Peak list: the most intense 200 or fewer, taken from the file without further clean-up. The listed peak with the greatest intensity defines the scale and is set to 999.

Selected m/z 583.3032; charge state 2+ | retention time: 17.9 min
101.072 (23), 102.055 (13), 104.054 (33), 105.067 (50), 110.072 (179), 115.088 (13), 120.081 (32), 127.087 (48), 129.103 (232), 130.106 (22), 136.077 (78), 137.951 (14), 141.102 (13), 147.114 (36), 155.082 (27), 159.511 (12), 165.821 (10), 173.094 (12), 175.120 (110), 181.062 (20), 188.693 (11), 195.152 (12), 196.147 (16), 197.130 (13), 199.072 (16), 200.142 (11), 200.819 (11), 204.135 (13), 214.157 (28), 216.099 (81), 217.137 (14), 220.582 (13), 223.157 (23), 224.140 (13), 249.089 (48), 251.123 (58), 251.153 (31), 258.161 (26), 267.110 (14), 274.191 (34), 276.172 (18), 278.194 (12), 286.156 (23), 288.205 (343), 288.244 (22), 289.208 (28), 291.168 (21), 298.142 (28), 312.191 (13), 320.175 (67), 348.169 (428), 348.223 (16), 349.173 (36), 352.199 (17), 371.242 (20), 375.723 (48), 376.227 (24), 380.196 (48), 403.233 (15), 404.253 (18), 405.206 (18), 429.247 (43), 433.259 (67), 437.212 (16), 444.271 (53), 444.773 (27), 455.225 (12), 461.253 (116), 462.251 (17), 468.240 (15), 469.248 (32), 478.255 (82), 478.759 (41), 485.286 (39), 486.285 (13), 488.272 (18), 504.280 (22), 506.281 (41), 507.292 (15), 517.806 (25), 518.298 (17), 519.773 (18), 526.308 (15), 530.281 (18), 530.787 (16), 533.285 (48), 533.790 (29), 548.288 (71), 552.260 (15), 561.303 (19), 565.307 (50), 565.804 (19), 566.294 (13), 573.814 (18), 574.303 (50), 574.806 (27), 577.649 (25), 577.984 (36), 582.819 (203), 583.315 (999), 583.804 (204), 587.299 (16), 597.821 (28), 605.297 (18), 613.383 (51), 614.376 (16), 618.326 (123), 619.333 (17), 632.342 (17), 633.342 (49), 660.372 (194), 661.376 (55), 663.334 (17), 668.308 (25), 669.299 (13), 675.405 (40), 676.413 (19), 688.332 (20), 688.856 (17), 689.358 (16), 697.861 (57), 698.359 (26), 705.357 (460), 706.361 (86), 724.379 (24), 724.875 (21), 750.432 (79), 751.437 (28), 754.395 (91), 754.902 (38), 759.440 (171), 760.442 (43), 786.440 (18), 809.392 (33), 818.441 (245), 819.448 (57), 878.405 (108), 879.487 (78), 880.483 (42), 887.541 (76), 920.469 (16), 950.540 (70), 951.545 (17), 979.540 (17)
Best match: [Gln->pyro-Glu]-QVHLSGGTDLR (99%)
PTMs: cyclisation to pyroglutamate on the N-terminus
Error: +2.7 ppm
Explained intensity: 38%
Bonds covered: 9 of 10
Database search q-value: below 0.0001
Protein: biotin synthase (DEACI_0592, A0A8S0XAJ5)
Residues: 120-130
Taxon: Acididesulfobacillus acetoxydans
Peak assignments: imm(Q) 101.072, imm(H) 110.072, y1+ 175.120, internal GGT 216.099, internal HL-CO 223.157, internal HL 251.153, y2+ 288.205, y2+ isotope 289.208, a3+ 320.175, b3+ 348.169, b3+ isotope 349.173, y3+ 403.233, a4+ 433.259, b4+ 461.253, y9-H2O++ 469.248, y9++ 478.255, y9++ isotope 478.759, y4+ 504.280, b5-H2O+ 530.281, b5+ 548.288, y5+ 561.303, precursor-H2O++ 574.303, precursor-H2O++ isotope 574.806, b6-H2O+ 587.299, y6+ 618.326, y6+ isotope 619.333, y7-NH3+ 688.332, y7+ 705.357, y7+ isotope 706.361, y8+ 818.441, y8+ isotope 819.448, b9+ 878.405
Probable second peptide in the scan: MFKVGVTEVR [z=2] - y2+ 274.191, b4+ 506.281, y6+ 660.372, y7+ 759.440, y8+ 887.541

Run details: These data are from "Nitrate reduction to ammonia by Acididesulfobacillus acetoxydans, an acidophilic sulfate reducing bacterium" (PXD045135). The material is from Acididesulfobacillus acetoxydans. The sample: strain: DSM 29876; material: cells; medium: anoxic basal medium with glycerol and yeast extract; time: mid-exponential phase; treatment: nitrate as electron acceptor (20 mM nitrate). Digestion was done with trypsin. Acquisition details: instrument Orbitrap Exploris 480, fragmentation HCD.